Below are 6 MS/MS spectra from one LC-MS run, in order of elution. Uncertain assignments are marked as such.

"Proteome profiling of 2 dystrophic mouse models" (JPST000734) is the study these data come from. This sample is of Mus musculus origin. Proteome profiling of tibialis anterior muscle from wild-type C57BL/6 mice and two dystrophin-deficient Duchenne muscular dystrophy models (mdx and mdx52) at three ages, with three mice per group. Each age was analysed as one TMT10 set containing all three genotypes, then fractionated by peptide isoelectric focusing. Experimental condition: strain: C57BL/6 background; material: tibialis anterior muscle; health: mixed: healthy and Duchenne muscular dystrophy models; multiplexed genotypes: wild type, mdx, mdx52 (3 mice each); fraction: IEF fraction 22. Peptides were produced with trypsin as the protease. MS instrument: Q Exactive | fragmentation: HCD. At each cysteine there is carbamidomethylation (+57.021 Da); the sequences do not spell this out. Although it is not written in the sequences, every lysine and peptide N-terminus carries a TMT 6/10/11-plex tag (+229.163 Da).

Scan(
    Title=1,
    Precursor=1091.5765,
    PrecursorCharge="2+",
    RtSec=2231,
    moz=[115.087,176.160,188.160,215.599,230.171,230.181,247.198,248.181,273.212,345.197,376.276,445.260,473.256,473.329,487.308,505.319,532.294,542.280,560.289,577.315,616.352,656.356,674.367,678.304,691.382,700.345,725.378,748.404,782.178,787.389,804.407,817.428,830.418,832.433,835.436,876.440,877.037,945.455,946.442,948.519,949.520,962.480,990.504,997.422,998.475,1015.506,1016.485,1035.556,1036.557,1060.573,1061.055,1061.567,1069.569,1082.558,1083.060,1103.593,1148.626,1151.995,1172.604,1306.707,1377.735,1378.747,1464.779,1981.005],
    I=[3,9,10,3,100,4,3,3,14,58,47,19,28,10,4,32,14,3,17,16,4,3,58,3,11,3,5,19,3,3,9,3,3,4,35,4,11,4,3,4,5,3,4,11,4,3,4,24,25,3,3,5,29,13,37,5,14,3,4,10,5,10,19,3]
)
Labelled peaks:
whole tag	230.171
b1	345.197
y1	376.276
y2-H2O	487.308
y2	505.319
y3-H2O	616.352
y4	691.382
b4-NH3	700.345
y5	748.404
b5	804.407
y6-H2O	817.428
y6	835.436
b7-NH3	945.455
y7	948.519
y7 isotope	949.520
b7	962.480
b8-H2O	1015.506
b8-NH3	1016.485
y8	1035.556
y8 isotope	1036.557
prec-NH3^2+	1082.558
prec-NH3^2+ isotope	1083.060
y11	1306.707
y12	1377.735
y12 isotope	1378.747
y13	1464.779
Hits:
  DQ(deam)SRSASALSISGGEEK via the M+1 peak: strong, 90%
Formula: C84[13C]8H155N23[15N]2O35; Calculated mass: 2180.1327 Da; Explained intensity: 59%

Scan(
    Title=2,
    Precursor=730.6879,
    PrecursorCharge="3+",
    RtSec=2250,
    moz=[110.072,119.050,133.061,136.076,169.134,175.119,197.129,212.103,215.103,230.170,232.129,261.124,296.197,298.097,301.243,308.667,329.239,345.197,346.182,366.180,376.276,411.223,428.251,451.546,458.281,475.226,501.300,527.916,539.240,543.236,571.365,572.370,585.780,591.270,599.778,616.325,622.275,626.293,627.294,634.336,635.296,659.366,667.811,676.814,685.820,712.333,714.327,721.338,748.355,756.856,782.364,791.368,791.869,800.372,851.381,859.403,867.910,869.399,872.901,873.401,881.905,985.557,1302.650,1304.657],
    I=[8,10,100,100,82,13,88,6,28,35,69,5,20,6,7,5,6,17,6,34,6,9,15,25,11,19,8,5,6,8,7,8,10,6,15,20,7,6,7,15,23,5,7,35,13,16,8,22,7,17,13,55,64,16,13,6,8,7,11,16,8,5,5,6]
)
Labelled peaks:
Imm-H	110.072
y1	133.061
Imm-Y	136.076
internal PV-CO	169.134
internal PV	197.129
y2-NH3	215.103
whole tag	230.170
y2	232.129
internal YP	261.124
internal PVV	296.197
internal HC	298.097
b3^2+	308.667
b1	345.197
b4^2+	366.180
y4-NH3	411.223
y4	428.251
b2	501.300
b7^2+	543.236
b8-NH3^2+	591.270
b8^2+	599.778
b3	616.325
b9-H2O^2+	626.293
b9^2+	635.296
b10-H2O^2+	676.814
b10^2+	685.820
b11-H2O^2+	712.333
b4-NH3	714.327
b11^2+	721.338
b12^2+	756.856
b13-H2O^2+	791.368
b13-H2O^2+ isotope	791.869
b13^2+	800.372
b5-NH3	851.381
b14-H2O^2+	872.901
b14-H2O^2+ isotope	873.401
b14^2+	881.905
Hits:
  DRDN(deam)HCGLATAASYPVVN: very strong, 99%
Formula: C89[13C]4H145N26[15N]O32S; Calculated mass: 2189.0374 Da; Explained intensity: 81%; Source protein: Procathepsin L (Ctsl, P06797); Protein's organism: Mus musculus

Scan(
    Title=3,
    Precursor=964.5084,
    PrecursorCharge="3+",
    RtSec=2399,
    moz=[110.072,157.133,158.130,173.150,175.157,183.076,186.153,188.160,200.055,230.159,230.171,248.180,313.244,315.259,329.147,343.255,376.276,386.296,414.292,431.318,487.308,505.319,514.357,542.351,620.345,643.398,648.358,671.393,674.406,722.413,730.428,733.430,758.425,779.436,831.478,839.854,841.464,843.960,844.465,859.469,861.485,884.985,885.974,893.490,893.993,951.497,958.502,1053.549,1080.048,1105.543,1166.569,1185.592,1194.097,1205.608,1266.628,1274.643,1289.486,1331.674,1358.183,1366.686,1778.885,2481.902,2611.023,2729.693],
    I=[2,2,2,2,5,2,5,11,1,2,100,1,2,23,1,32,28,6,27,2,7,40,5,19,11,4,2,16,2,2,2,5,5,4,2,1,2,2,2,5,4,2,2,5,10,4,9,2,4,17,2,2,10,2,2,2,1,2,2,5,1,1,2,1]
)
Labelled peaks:
whole tag	230.171
a1	315.259
internal AQE	329.147
b1	343.255
y1	376.276
a2	386.296
b2	414.292
y2-H2O	487.308
y2	505.319
a3	514.357
b3	542.351
y3	620.345
a4	643.398
b4	671.393
y8-H2O^2+	722.413
a5	730.428
y4	733.430
b5	758.425
a6	831.478
b6-H2O	841.464
b6	859.469
y5	861.485
y11-H2O^2+	884.985
y12^2+	951.497
prec-H2O^3+	958.502
b15^2+	1080.048
b8	1105.543
y16-H2O^2+	1166.569
b17-NH3^2+	1185.592
b17^2+	1194.097
Hits:
  LAQESTMDVEN(-nh3)DKQQLDEK: very weak, 25%
  LAQESTMDVENDKQ(-nh3)QLDEK: very weak, 5%
  something else: moderate, 70%
Too few site-determining ions to place the modification firmly.

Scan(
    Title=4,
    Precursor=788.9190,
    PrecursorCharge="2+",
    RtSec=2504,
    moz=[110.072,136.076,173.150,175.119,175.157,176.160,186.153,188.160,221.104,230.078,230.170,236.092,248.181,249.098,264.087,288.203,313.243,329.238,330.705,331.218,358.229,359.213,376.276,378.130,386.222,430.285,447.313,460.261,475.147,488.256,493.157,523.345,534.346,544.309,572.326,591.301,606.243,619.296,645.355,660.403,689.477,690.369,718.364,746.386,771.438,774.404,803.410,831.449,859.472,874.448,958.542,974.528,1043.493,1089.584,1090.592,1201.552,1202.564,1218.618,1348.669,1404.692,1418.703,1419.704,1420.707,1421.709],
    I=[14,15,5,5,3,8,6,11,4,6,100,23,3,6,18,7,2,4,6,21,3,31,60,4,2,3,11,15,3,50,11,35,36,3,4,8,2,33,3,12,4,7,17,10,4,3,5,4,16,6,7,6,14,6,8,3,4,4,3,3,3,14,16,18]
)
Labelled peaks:
whole tag	230.170
a1	331.218
b1	359.213
y1	376.276
y2-NH3	430.285
y2	447.313
a2	460.261
b2	488.256
y3	534.346
a3	591.301
b3	619.296
a4	690.369
b4	718.364
y5	746.386
b5	831.449
y6	859.472
y7	958.542
b7	1043.493
y8	1089.584
y8 isotope	1090.592
b9	1201.552
b9 isotope	1202.564
y9	1218.618
Hits:
  EEMVLD(-h2o)DSAK: weak, 45%
  EEMVLDD(-h2o)SAK: weak, 45%
Too few site-determining ions to place the modification firmly.
Source protein: Sarcoplasmic/endoplasmic reticulum calcium ATPase 1 (Atp2a1, Q8R429); Protein's organism: Mus musculus

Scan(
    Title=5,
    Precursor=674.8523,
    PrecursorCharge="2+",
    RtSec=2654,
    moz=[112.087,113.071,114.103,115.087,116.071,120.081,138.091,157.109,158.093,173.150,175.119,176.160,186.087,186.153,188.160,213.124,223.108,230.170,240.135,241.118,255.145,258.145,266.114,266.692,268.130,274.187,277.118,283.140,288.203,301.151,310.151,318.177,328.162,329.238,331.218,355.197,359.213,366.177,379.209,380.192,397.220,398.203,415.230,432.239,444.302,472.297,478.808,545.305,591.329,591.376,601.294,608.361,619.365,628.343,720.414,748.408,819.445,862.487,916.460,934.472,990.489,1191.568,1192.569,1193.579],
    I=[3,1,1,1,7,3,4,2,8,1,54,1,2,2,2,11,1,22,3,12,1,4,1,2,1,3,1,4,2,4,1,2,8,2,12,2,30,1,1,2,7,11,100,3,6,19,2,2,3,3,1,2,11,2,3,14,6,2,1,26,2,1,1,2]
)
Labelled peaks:
Imm-R-NH3	112.087
Imm-F	120.081
y1-H2O	157.109
y1-NH3	158.093
y1	175.119
internal PE(me)-CO	213.124
internal PE(me)-H2O	223.108
whole tag	230.170
internal PE(me)	241.118
internal FE	277.118
y5^2+	301.151
y2	318.177
a1	331.218
b1	359.213
y3-H2O	397.220
y3-NH3	398.203
y3	415.230
a2	444.302
b2	472.297
a3	591.376
y5	601.294
b3	619.365
a4	720.414
b4	748.408
b5	819.445
b6-H2O	916.460
b6	934.472
y8	990.489
Hits:
  ELFEADPE(me)R: strong, 90%
Formula: C57[13C]4H94N13[15N]O20; Calculated mass: 1347.6873 Da; Explained intensity: 82%

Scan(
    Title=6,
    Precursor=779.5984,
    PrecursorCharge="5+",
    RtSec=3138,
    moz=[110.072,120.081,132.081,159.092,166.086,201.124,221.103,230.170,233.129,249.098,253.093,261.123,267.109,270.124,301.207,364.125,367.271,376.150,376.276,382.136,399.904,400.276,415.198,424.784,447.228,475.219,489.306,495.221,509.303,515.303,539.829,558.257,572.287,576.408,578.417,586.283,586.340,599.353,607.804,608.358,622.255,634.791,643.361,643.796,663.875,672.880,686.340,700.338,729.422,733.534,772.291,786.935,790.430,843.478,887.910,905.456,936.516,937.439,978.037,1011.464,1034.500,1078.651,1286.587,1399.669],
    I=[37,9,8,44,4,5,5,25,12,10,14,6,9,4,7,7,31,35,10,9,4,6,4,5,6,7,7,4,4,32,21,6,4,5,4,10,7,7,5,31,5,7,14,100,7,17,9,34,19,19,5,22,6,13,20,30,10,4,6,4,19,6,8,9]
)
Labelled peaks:
Imm-H	110.072
Imm-F	120.081
Imm-W	159.092
whole tag	230.170
internal PY-CO	233.129
internal EH-H2O	249.098
internal HD	253.093
internal PY	261.123
internal EH	267.109
b1	301.207
internal DEH-H2O	364.125
y2^2+	367.271
internal PYD	376.150
y1	376.276
internal DEH	382.136
b2	400.276
internal WLD	415.198
y3^2+	424.784
internal PYDV	475.219
y4^2+	489.306
internal EHDI	495.221
b3	515.303
y5^2+	539.829
b9^2+	586.283
b4	586.340
y6-H2O^2+	599.353
y6^2+	608.358
internal PYDVM(ox)	622.255
b10-H2O^2+	634.791
b5	643.361
b10^2+	643.796
y7-H2O^2+	663.875
y7^2+	672.880
b11^2+	700.338
y8^2+	729.422
y2	733.534
y9^2+	786.935
b6	790.430
y10^2+	843.478
b14^2+	887.910
b7	905.456
y11^2+	936.516
b15^2+	937.439
b8	1034.500
y5	1078.651
b10	1286.587
b11	1399.669
Hits:
  AVDAGFDEHDIPYDVM(ox)WLDIEHTEDKK via the M+2 peak: strong, 90%
  AVDAGFDEHDIPYDVMW(ox)LDIEHTEDKK via the M+2 peak: very weak, 5%
Too few site-determining ions to place the modification firmly.
Formula: C166[13C]12H266N37[15N]3O55S; Calculated mass: 3890.9282 Da; Explained intensity: 90%; Source protein: Neutral alpha-glucosidase C (Ganc, Q8BVW0); Protein's organism: Mus musculus